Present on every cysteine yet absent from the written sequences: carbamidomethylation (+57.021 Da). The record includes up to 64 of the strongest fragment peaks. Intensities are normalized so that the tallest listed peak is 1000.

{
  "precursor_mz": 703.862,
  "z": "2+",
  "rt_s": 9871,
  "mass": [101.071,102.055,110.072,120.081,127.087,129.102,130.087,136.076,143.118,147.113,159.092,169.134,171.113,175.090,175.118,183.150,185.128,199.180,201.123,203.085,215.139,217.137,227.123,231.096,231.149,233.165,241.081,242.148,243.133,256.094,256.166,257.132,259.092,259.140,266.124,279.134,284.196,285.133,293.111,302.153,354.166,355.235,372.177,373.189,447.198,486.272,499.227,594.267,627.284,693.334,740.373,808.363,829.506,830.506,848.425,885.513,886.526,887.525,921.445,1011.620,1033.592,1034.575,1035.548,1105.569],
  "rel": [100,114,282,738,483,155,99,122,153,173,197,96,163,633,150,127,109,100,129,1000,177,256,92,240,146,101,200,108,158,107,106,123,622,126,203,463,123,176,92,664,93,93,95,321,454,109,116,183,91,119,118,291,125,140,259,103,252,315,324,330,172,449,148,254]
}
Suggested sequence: AMVALIDVFHQY
Probability: 0.99
Runners-up: none
Mods: none; Protein: Protein S100-B (S100B, P04271); Protein positions: 7-18; Organism: Homo sapiens; Peptide ends: one end was not made by the enzyme; Order not shown by the fragments: A1-M2, H10-Y12
Ions assigned: {"101.07": "imm(Q)", "110.07": "imm(H)", "120.08": "imm(F)", "136.08": "imm(Y)", "175.09": "a2", "203.09": "b2", "284.20": "internal VAL", "293.11": "y2-NH3", "302.15": "b3", "373.19": "b4", "447.20": "y3", "486.27": "b5", "499.23": "internal DVFH", "594.27": "y4", "693.33": "y5", "808.36": "y6", "921.45": "y7", "1105.57": "y9"}

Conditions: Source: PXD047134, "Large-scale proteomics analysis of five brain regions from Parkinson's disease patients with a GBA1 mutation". The specimen is from Homo sapiens. Conditions of this sample: material: brain tissue; clinical group: control. Enzymatic digestion was performed using trypsin. The mass spectrometer used was Q Exactive HF, with HCD as the fragmentation method.